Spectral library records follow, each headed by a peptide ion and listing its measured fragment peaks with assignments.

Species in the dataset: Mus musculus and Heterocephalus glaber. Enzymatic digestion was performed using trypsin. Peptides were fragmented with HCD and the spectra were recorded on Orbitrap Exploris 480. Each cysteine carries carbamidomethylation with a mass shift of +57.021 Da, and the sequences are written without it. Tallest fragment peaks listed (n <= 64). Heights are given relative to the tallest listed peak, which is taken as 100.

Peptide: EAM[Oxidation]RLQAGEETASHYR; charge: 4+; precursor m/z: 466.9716
```text
> [227.944,100.0]
> [486.213,43.8] = b4-H2O
> [562.274,33.3] = y4
> [633.311,31.1] = y5
> [734.358,28.0] = y6
> [525.234,23.5] = y9++
> [706.305,22.7]
> [175.119,20.4] = y1
> [272.174,19.7]
> [243.612,18.4] = b4-H2O++
> [863.409,17.7] = y7
> [599.303,16.3] = b5-H2O
> [423.202,16.1] = y7-H2O++
> [129.103,15.5]
> [422.213,13.6]
> [489.284,13.3]
> [475.238,13.2] = y3
> [199.180,13.0]
> [330.115,12.9] = b3-H2O
> [727.355,12.6] = b6-H2O
> [114.677,12.5]
> [980.928,12.2]
> [338.182,11.5] = y2
> [380.320,10.7]
> [367.681,10.2] = y6++
> [110.072,10.2] = H immonium
> [323.056,9.9]
```
Chance of being right: 99%

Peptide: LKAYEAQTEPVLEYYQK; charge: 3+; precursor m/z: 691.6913
```text
> [129.102,100.0] = y1-H2O
> [1039.549,61.0] = y8
> [843.427,50.7] = y6
> [136.076,29.2] = Y immonium
> [169.134,28.6] = internal PV-CO
> [110.071,26.3]
> [601.298,26.3] = y4
> [218.150,25.2]
> [730.343,23.9] = y5
> [428.286,21.7]
> [197.129,19.7] = internal PV
> [227.954,19.3]
> [147.113,17.8] = y1
> [520.280,17.5] = y8++
> [438.238,16.4] = y3
> [804.432,13.8] = b7
> [676.365,12.5] = b6
> [439.252,12.4]
> [371.193,12.3]
> [942.492,10.7] = y7
> [130.087,10.7] = y1-NH3
> [887.466,10.6] = b8-H2O
> [364.151,10.5] = internal AYE
> [353.182,9.6]
> [1034.501,9.5] = b9
> [183.150,8.7]
> [995.451,8.6]
> [605.329,8.5] = b5
> [833.475,8.5]
> [258.146,8.5] = y2-NH3
> [687.629,8.3]
> [406.196,8.2] = internal LEY
> [765.386,8.2] = internal PVLEYY
> [905.474,7.9] = b8
> [577.802,7.7]
> [310.213,7.3] = internal PVL
> [240.135,7.1]
> [682.295,6.8]
> [286.141,6.7]
> [275.174,6.1] = y2
> [712.333,6.0] = y5-H2O
> [200.139,5.8] = internal KA
> [1016.501,5.8] = b9-H2O
> [435.186,5.7] = internal AYEA
> [704.434,5.7]
> [727.324,5.7]
> [719.316,5.6]
> [207.112,5.5]
> [242.187,5.5] = b2
> [893.439,5.5]
> [292.131,5.4] = internal YQ
> [444.237,5.3] = b8-H2O++
> [293.114,5.3] = internal YE
> [227.923,5.3]
> [257.161,5.3] = y2-H2O
> [970.544,5.2]
> [212.102,5.1]
> [444.730,5.0] = b8-NH3++
> [282.181,4.8]
> [845.440,4.7]
> [782.395,4.6]
> [175.087,4.6]
> [120.081,4.6]
> [243.134,4.6] = internal LE
```
Chance of being right: 99%

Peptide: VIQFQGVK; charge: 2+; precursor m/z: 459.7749
```text
> [706.388,100.0] = y6
> [185.165,99.6] = a2
> [689.364,62.5] = y6-NH3
> [819.452,59.9]
> [578.330,54.4] = y5
> [548.327,38.7]
> [688.380,25.7]
> [676.419,24.9]
> [303.203,21.8] = y3
> [444.188,20.3]
> [647.387,19.1]
> [387.166,18.6]
> [272.125,17.9]
> [213.160,17.3] = b2
> [175.119,16.2]
> [435.271,15.9]
> [762.417,15.9]
> [431.261,14.7] = y4
> [414.238,14.0] = y4-NH3
> [814.457,13.3]
> [147.113,12.5] = y1
> [132.077,11.0]
> [227.929,10.0]
> [129.102,9.9] = y1-H2O
> [272.171,9.7]
> [276.135,9.3] = internal QF
> [251.167,8.5]
> [522.777,8.3]
> [385.256,8.0]
> [242.150,7.6] = internal IQ
> [560.285,7.4]
> [187.108,7.3]
> [344.693,7.3]
> [365.221,7.1]
> [226.082,7.1]
> [227.961,7.0]
> [413.251,6.8] = y4-H2O
> [255.146,6.5]
> [333.155,6.3] = internal FQG
> [514.275,6.2]
> [243.111,6.0]
> [532.289,6.0]
> [285.156,5.6] = internal QGV
> [542.271,5.5]
> [157.098,5.3]
> [231.113,5.2]
> [393.737,5.2]
> [386.184,4.6]
> [659.392,4.5]
> [246.182,4.4] = y2
> [288.205,4.3]
> [432.222,4.0] = internal FQGV
> [572.311,4.0]
> [515.265,3.9]
> [442.736,3.8]
> [345.189,3.8] = y6-NH3++
> [787.448,3.8]
> [343.197,3.6]
> [443.206,3.5]
> [434.228,3.4]
> [248.139,3.4] = internal QF-CO
> [442.244,3.3]
> [295.104,3.1]
> [599.326,3.0]
```
Chance of being right: 99%

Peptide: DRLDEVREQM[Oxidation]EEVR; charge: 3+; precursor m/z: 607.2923
```text
> [585.960,100.0] = precursor-CH4SO+++
> [274.188,18.9] = y2
> [741.845,14.1]
> [547.617,13.7]
> [227.944,12.2]
> [629.294,12.2] = b5
> [564.295,11.5] = y9-CH4SO++
> [557.283,10.6]
> [500.247,6.7] = b4
> [742.864,6.4]
> [773.847,6.1] = b12++
> [568.955,5.6] = y13+++
> [596.295,5.5] = y9++
> [175.119,5.5] = y1
> [580.284,4.9]
> [728.356,4.5] = b6
> [601.289,4.2] = precursor-H2O+++
> [255.109,3.9] = b2-NH3
> [628.811,3.7]
> [677.323,3.7]
> [686.330,3.2] = y11-CH4SO++
> [727.845,3.1]
> [718.325,2.9] = y11++
> [528.776,2.5]
> [615.299,2.5]
> [791.381,2.5]
> [533.605,2.4]
> [579.955,2.4]
> [660.818,2.2] = y10++
> [677.817,2.1]
> [442.731,2.1] = b7++
> [533.270,2.0]
> [872.410,2.0] = y7-CH4SO
> [586.417,1.9]
> [777.369,1.9]
> [760.344,1.9]
> [650.318,1.8]
> [514.262,1.8] = y4-H2O
> [403.226,1.7] = y3
> [684.326,1.7]
> [542.279,1.7]
> [759.846,1.7]
> [532.265,1.6] = y4
> [541.939,1.5]
> [586.172,1.5]
> [571.287,1.5] = b9++
> [257.161,1.5] = y2-NH3
> [807.372,1.4] = y6
> [716.327,1.4]
> [867.428,1.4] = b7-NH3
> [519.268,1.4]
> [709.323,1.4] = b11++
> [718.841,1.4]
> [129.103,1.3]
> [566.616,1.3]
> [158.092,1.3] = y1-NH3
> [272.134,1.3] = b2
> [558.272,1.2]
> [598.805,1.2]
> [668.810,1.2]
> [501.257,1.2]
> [441.206,1.1]
> [661.306,1.1] = y5-H2O
> [564.618,1.0]
```
Chance of being right: 99%

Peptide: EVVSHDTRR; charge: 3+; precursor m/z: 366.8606
```text
> [386.197,100.0] = y6++
> [435.731,91.1] = y7++
> [183.113,41.8]
> [216.638,37.8] = y3++
> [201.124,28.7] = a2
> [342.681,25.0] = y5++
> [175.119,19.5] = y1
> [377.684,17.4] = y6-NH3++
> [334.169,12.0] = y5-NH3++
> [427.224,11.1] = y7-H2O++ isotope
> [426.725,10.7] = y7-H2O++
> [340.127,9.5] = internal SHD
> [227.936,9.2]
> [530.271,9.2] = y4-NH3
> [432.266,8.2] = y3
> [110.071,8.1] = H immonium
> [225.098,8.0] = internal SH
> [485.262,7.9] = y8++
> [274.151,7.2] = y4++
> [253.093,6.1] = internal HD
> [649.293,6.0] = b6-H2O
> [427.720,5.5]
> [194.625,5.3]
> [439.195,5.3] = internal VSHD
> [547.296,5.2] = y4
> [415.244,4.6] = y3-NH3
> [377.192,4.4] = y6-H2O++
> [615.286,4.1]
> [112.087,3.7] = R-NH3 immonium
> [211.108,3.7] = b2-H2O
> [696.346,3.6]
> [486.273,3.4]
> [257.800,3.2] = y6+++
> [536.272,3.2]
> [138.092,3.1]
> [276.167,3.1]
> [156.102,3.1]
> [714.353,3.0]
> [754.357,3.0] = y6-NH3
> [197.104,2.9] = internal SH-CO
> [632.301,2.8]
> [504.243,2.8]
> [356.182,2.7]
> [208.072,2.7]
> [290.823,2.4] = y7+++
> [360.858,2.3] = precursor-H2O+++
> [487.263,2.3]
> [159.114,2.3] = internal VS-CO
> [229.119,2.2] = b2
> [391.192,2.2]
> [169.135,2.1]
> [241.129,2.1]
> [529.284,2.1] = y4-H2O
> [155.118,2.1]
> [435.653,2.1]
> [597.275,2.1]
> [187.108,1.8] = internal VS
> [635.334,1.8]
> [179.093,1.8]
> [324.167,1.7] = internal VSH
> [310.177,1.7] = b3-H2O
> [258.158,1.6] = internal TR
> [614.308,1.6]
> [287.651,1.6]
```
Chance of being right: 99%